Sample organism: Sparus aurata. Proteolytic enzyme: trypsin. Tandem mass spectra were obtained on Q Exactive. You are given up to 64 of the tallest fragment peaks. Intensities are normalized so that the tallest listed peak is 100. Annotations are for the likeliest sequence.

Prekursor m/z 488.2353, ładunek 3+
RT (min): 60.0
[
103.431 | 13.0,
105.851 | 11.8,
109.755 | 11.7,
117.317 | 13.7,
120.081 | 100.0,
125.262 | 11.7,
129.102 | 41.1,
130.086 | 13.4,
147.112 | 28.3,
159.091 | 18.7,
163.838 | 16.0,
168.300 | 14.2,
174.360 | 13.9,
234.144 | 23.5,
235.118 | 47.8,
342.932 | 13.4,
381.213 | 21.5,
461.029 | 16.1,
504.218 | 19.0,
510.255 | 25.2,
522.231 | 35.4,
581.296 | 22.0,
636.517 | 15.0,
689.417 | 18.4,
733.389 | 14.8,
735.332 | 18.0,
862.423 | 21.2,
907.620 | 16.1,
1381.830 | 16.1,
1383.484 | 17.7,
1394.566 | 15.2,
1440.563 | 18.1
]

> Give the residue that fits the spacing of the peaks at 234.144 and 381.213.
The spacing of 147.069 matches phenylalanine (F), whose residue mass is 147.068.

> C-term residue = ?
Lysine (K)

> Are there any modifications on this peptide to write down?
None.

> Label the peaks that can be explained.
120.081 (imm. F) | 129.102 (y1-H2O) | 130.086 (y1-NH3) | 147.112 (y1) | 234.144 (y2) | 235.118 (b2) | 381.213 (y3) | 504.218 (b5-H2O) | 510.255 (y4) | 522.231 (b5) | 581.296 (y5)

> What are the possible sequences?
HPEASVNFAEFSK (very high)

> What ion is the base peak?
Ion imm. F is the peak at m/z 120.081: the immonium ion of phenylalanine.

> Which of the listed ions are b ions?
b2 and b5.

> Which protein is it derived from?
High mobility group-T protein-like (LOC115594324, A0A671YGC2), residues 30 to 42 (other genes whose proteins hold it: 1).

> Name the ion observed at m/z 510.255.
The peak at m/z 510.255 belongs to y4, i.e. the last 4 residues (EFSK), charge 1+.